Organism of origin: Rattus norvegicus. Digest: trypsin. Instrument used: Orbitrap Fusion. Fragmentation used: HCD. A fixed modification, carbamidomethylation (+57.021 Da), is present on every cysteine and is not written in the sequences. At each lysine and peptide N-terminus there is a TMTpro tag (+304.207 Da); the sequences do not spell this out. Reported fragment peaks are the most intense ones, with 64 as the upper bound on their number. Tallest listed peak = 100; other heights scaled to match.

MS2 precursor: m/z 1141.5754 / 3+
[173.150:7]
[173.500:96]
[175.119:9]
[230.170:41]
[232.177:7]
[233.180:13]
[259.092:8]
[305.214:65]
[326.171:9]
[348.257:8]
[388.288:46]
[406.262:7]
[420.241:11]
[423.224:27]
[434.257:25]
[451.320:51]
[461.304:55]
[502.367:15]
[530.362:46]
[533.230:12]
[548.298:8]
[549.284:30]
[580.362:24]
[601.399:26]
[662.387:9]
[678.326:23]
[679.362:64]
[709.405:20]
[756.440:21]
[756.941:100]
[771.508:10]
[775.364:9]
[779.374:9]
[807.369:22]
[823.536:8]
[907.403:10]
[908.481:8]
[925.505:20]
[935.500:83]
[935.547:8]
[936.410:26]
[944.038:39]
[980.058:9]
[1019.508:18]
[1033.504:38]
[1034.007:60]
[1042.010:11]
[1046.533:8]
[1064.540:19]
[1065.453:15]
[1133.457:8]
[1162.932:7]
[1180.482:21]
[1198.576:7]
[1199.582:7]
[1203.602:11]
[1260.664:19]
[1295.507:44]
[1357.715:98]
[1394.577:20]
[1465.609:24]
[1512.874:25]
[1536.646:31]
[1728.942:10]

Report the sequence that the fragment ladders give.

The precursor's neutral mass is 3421.704 Da, given m/z 1141.5754 and charge 3+.

Start at 19.018 (water plus a proton) and follow the y series from the C-terminus:
y1 451.320: +432.302 = K(+304.21)
y2 580.362: +129.042 = E
y3 709.405: +129.043 = E
y5 935.500: +226.095 = a gap consistent with E + P
y6 1064.540: +129.040 = E
y8 1260.664: +196.124 = a gap consistent with P + V
y9 1357.715: +97.051 = P
Spacing between the final y ion and MH+: 2065.00 = a gap, left open

Series: b; read from: N-terminus; start: a proton (1.007):
b1 434.257: +433.250 = E with the terminal +304.21
b2 549.284: +115.027 = D
b3 678.326: +129.042 = E
b4 807.369: +129.043 = E
b5 936.410: +129.041 = E
b6 1065.453: +129.043 = E
b7 1180.482: +115.029 = D
b8 1295.507: +115.025 = D
b9 1394.577: +99.070 = V
b10 1465.609: +71.032 = A
b11 1536.646: +71.037 = A

Joining the ladders at b 1536.646 and y 1357.715: 529.36 = a gap consistent with K(+304.21) + P

So far the sequence reads EDEEEEDDVAA[529.36 Da]P[196.124 Da]E[226.095 Da]EEK, with masses in place of the unread parts.

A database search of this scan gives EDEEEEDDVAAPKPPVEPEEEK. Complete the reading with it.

Gap 529.36 -> PK(+304.21) (529.355)
Gap 196.124 -> PV (196.121)
Gap 226.095 -> PE (226.095)
Whole peptide: calculated 3421.708 Da, measured 3421.704.

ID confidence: 0.99
Matched peaks:
y1 451.32
y2 580.36
y3 709.41
y5 935.50
y6 1064.54
y8 1260.66
y9 1357.72
y9++ 679.36
y11++ 944.04
b1 434.26
b2 549.28
b3 678.33
b4 807.37
b5 936.41
b6 1065.45
b7 1180.48
b8 1295.51
b9 1394.58
b10 1465.61
b11 1536.65
b13++ 1033.50
y6-H2O 1046.53
a1 406.26
a4 779.37
int EE 259.09
int PVE 326.17
int PPVE 423.22
int PK-CO 502.37
int PK 530.36
int APK 601.40
int PKPPV 823.54
tag ion 305.21
b13++ iso1 1034.01